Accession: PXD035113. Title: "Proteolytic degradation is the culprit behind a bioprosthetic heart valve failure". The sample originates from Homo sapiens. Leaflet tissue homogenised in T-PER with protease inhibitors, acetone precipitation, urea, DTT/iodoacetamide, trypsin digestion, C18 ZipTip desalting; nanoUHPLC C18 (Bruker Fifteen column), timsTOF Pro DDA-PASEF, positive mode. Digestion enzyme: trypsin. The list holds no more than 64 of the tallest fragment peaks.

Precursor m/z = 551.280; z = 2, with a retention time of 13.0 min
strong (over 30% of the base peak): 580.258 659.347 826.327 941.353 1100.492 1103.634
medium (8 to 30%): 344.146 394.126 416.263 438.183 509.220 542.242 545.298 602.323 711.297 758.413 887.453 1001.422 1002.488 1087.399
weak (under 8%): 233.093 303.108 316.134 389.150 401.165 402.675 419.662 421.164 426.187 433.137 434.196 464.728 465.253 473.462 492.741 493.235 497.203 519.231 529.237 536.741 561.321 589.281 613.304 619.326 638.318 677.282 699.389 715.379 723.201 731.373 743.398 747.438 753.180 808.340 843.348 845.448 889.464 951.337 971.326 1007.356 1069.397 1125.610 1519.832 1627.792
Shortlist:
- VDEVGGEALGR - 99%
Modifications: none; Formula: C45H76N14O18; Theoretical neutral mass: 1100.5462 Da; Share of listed intensity explained: 28%
Fragment matches:
| m/z | ion |
|---|---|
| 659.35 | y7+ |
| 758.41 | y8+ |
| 1002.49 | y10+ |
| 602.32 | y6+ |
| 344.15 | b3+ |
| 545.30 | y5+ |
| 416.26 | y4+ |
| 887.45 | y9+ |
| 401.17 | DEVG internal |
| 493.24 | y10-NH3++ |
| 492.74 | y10-H2O++ |